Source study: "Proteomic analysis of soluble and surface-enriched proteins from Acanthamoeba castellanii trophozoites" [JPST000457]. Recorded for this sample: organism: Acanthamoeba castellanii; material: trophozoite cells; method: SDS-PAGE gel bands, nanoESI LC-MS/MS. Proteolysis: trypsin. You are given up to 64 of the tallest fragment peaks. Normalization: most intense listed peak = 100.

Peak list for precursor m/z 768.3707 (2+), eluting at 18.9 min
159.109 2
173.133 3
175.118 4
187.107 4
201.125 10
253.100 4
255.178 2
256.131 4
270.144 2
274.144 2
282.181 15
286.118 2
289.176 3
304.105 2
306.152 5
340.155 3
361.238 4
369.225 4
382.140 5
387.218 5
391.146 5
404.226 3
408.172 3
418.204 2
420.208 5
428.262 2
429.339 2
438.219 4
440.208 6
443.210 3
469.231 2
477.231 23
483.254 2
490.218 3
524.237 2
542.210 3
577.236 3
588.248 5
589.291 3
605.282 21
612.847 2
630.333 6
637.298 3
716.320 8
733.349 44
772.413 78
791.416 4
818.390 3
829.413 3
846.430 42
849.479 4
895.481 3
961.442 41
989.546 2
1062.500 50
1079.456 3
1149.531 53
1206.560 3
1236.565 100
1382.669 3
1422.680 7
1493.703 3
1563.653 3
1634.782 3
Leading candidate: no reliable match
Neutral mass: 1534.727 Da